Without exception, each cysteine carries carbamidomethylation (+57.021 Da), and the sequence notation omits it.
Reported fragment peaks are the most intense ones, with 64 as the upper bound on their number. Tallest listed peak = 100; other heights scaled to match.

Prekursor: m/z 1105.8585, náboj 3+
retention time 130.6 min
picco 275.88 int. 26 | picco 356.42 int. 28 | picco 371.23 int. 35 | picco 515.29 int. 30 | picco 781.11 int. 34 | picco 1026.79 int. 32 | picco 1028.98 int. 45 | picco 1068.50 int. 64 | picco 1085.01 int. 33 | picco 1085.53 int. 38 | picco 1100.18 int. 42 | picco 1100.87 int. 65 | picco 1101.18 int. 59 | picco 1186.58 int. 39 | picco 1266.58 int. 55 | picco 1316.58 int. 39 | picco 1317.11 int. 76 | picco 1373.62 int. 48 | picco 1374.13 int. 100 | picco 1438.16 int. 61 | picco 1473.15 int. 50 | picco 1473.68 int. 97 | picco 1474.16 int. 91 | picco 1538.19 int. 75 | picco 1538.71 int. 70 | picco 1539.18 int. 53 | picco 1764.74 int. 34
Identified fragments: b3+ 371.23; y18++ 1085.01; p-NH3+++ 1100.18; y22++ 1316.58; y23++ 1373.62; y23++ 13C 1374.13; y25++ 1473.15
Peptide: LKEAQNTCAMLTTFNEIDMSNIQEMRAR
Probability: 60%
Observed mass: 3314.554 Da

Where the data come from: Organisms in this study: Homo sapiens and Mus musculus. Enzymatic digestion was performed using trypsin. Instrument of acquisition: Q Exactive.